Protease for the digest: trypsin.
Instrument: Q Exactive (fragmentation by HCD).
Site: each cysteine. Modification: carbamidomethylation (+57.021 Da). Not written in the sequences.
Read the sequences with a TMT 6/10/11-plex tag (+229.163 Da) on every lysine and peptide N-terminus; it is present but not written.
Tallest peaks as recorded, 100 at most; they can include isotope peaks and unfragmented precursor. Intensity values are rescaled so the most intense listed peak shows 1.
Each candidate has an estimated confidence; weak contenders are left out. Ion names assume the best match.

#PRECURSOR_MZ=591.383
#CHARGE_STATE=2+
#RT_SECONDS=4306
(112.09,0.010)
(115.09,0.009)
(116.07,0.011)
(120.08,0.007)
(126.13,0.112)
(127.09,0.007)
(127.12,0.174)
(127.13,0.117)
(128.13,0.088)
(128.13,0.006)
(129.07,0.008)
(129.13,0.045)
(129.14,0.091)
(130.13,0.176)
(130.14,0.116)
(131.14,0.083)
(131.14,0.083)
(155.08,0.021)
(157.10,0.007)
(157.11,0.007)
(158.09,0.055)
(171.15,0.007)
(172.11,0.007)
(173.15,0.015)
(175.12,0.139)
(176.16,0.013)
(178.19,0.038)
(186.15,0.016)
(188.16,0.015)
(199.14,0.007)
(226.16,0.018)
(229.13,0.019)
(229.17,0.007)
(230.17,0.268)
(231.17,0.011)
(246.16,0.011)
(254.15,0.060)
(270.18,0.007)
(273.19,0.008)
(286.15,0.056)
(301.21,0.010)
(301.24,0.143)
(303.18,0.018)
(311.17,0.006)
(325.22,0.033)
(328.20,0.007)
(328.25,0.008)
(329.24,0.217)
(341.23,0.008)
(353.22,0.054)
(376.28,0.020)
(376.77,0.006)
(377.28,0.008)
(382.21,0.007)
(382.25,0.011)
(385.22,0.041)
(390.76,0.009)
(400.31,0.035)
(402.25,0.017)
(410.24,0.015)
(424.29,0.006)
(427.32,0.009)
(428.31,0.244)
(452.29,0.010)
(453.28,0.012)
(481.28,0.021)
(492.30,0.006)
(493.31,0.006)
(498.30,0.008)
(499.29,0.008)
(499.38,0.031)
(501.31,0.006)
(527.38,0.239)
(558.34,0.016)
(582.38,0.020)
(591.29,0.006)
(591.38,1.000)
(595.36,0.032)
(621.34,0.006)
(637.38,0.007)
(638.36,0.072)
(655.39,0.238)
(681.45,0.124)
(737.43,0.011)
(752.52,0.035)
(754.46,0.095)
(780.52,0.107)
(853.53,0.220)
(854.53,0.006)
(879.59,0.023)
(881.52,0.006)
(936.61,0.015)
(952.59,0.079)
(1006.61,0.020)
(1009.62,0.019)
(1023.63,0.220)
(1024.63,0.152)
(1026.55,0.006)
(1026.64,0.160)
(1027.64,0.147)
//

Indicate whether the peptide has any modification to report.
None to report.

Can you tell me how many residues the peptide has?
10 amino acid residues.

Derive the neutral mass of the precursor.
The value is 1180.751 Da, the product of (m/z − 1.00728) and 2.

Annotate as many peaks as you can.
175.12: y1
246.16: y2
303.18: y3
402.25: y4
501.31: y5
558.34: y6
655.39: y7
328.20: y7++
754.46: y8
853.53: y9
329.24: b1
428.31: b2
527.38: b3
681.45: b5
780.52: b6
879.59: b7
936.61: b8
157.11: y1-H2O
158.09: y1-NH3
229.13: y2-NH3
286.15: y3-NH3
385.22: y4-NH3
638.36: y7-NH3
737.43: y8-NH3
301.24: a1
400.31: a2
499.38: a3
752.52: a6
582.38: precursor-H2O++
591.38: precursor++
127.09: internal PG-CO
129.07: internal GA
155.08: internal PG
157.10: internal GV
171.15: internal VV-CO
199.14: internal VV
254.15: internal VPG
353.22: internal VVPG
410.24: internal PGVVG
481.28: internal PGVVGA
112.09: imm(R-NH3)
230.17: intact tag
126.13: tag reporter
127.12: tag reporter
127.13: tag reporter
128.13: tag reporter
128.13: tag reporter
129.13: tag reporter
129.14: tag reporter
130.13: tag reporter
130.14: tag reporter
131.14: tag reporter
131.14: tag reporter
231.17: intact tag iso1
854.53: y9 iso1

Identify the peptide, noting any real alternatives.
1. VVVPGVVGAR (very strong, 99%)

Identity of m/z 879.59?
The ion b7 accounts for m/z 879.59: the first 7 residues (VVVPGVV), charge 1+.